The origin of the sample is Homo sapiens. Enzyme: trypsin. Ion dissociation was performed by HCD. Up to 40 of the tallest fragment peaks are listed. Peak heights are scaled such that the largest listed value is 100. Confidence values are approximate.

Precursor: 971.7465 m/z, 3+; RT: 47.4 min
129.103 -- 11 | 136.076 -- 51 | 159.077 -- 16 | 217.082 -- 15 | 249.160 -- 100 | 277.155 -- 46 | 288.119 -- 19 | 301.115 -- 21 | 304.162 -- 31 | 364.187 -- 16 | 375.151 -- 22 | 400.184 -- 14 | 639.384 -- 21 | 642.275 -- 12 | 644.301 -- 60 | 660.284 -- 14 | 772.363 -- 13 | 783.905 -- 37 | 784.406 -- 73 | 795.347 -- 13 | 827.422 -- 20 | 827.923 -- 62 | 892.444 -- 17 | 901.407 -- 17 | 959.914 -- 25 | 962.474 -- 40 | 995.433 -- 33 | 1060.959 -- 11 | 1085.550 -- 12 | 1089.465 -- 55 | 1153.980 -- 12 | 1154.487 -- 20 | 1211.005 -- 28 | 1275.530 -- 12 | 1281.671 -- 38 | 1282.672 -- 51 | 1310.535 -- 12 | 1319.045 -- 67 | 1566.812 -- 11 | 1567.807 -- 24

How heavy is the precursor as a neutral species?
By the relation M = (m/z − 1.00728) × 3, M is 2912.218 Da.

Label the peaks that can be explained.
304.16 -> y2+ +ER; 644.30 -> y5+ +PQD; 772.36 -> y6+ +Q; 901.41 -> y7+ +E; 795.35 -> y13++; 959.91 -> y16++ +SNQ; 1060.96 -> y18++ +MA; 1089.47 -> y19++ +G; 1153.98 -> y20++ +E; 1211.01 -> y21++ +N; 1275.53 -> y22++ +E; 1319.05 -> y23++ +S; 277.16 -> b2+ +LY; 364.19 -> b3+ +S; 1310.54 -> y23-NH3++; 249.16 -> a2+; 159.08 -> int. AS; 217.08 -> int. SE; 301.12 -> int. NEG; 136.08 -> imm. Y; 1154.49 -> y20++ isotope

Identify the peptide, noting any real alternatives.
LYSENEGMASNQGKMENEEQPQDER
Match confidence: firm